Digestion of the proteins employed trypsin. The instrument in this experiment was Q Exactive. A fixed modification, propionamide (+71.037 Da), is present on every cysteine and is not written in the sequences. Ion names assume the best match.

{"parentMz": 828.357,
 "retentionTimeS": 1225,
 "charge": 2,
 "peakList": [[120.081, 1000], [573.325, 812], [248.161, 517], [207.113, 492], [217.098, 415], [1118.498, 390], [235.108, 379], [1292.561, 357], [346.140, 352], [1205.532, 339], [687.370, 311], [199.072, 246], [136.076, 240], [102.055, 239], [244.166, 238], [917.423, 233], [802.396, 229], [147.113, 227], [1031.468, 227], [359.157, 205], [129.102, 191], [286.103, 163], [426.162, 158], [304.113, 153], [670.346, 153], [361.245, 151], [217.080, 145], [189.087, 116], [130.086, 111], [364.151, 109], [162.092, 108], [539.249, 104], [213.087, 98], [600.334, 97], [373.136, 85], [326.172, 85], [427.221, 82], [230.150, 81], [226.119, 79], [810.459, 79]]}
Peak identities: y1 +K (147.113), y2 +T (248.161), y3 +I (361.245), y5 +PD (573.325), y6 +N (687.370), y7 +D (802.396), y8 +D (917.423), y9 +N (1031.468), y10 +S (1118.498), y11 +S (1205.532), y12 +S (1292.561), b2 +FS (235.108), b3 +E (364.151), y1-18 (129.102), y1-17 (130.086), y2-18 (230.150), y6-17 (670.346), b2-18 (217.098), b3-18 (346.140), a2 (207.113), internal-SE-28 (189.087), internal-SE-18 (199.072), internal-PD (213.087), internal-SE (217.080), internal-SES-18 (286.103), internal-SES (304.113), internal-PDI (326.172), internal-PDIT (427.221), E immonium (102.055), F immonium (120.081)
Likeliest peptide: FSESSSNDDNPDITK
Confidence in the match: very strong
Other candidates: -
Modified residues: none | Chemical formula: C67H102N18O31 | Calculated mass: 1654.6958 Da | Explained intensity: 86% | Order taken from the database: F1-S2, P11-D12